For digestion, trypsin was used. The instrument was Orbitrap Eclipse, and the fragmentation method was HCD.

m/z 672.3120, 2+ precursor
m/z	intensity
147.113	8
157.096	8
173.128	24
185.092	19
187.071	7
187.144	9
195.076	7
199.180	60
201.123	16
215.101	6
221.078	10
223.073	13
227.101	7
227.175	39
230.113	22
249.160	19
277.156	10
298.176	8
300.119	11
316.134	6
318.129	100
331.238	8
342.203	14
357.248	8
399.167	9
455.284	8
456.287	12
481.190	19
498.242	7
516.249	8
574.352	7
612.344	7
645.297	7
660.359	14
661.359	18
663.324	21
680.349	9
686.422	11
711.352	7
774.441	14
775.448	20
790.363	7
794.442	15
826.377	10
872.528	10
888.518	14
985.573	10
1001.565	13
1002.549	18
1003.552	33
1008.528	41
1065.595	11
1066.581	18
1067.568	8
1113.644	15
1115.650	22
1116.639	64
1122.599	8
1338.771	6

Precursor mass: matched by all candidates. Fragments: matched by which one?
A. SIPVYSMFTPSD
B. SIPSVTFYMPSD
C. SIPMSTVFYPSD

Which one? C, SIPMSTVFYPSD. The b and y ion matches total 4 for A, 4 for B and 6 for C.

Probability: 99%
Ion assignments:
- a2+, 173.13
- b2+, 201.12
- y2+, 221.08
- b3+, 298.18
- y3-H2O+, 300.12
- internal-PMS, 316.13
- y3+, 318.13
- y4+, 481.19
- b5-H2O+, 498.24
- b5+, 516.25